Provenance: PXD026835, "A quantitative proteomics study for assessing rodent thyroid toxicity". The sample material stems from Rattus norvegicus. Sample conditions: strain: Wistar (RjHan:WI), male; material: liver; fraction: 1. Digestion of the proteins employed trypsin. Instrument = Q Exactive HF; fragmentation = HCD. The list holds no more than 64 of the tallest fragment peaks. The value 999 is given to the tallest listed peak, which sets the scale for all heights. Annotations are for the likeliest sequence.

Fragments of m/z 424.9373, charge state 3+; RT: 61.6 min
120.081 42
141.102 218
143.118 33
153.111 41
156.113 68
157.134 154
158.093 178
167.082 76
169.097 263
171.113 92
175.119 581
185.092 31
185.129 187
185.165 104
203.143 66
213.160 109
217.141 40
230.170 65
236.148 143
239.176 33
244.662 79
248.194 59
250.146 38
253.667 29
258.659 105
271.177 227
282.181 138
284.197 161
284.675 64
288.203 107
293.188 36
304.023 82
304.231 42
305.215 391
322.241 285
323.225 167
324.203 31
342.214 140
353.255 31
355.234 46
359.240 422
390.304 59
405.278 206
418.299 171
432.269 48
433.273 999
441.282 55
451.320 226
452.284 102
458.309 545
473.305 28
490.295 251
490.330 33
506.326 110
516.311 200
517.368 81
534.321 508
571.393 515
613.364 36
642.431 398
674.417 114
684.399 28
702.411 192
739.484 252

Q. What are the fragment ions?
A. 175.119: y1; 288.203: y2; 359.240: y3; 458.309: y4; 571.393: y5; 642.431: y6; 739.484: y7; 433.273: b1; 534.321: b2; 702.411: b4; 158.093: y1-NH3; 271.177: y2-NH3; 342.214: y3-NH3; 441.282: y4-NH3; 516.311: b2-H2O; 613.364: b3-H2O; 684.399: b4-H2O; 405.278: a1; 506.326: a2; 674.417: a4; 141.102: PA-CO internal; 143.118: VA-CO internal; 157.134: AL-CO internal; 169.097: PA internal; 171.113: VA internal; 185.129: AL internal; 185.165: LV-CO internal; 213.160: LV internal; 282.181: PAL internal; 284.197: ALV internal; 355.234: ALVA internal; 452.284: PALVA internal; 305.215: cleaved tag

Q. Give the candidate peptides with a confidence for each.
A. [+304.2071]-QTPALVALR (0.99)

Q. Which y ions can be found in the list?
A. y1, y2, y3, y4, y5, y6 and y7.

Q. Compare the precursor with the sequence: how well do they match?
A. Computed m/z 424.9368, giving +1.1 ppm error.

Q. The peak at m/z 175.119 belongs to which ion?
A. What appears at m/z 175.119 is y1, namely the last residue (R), charge 1+.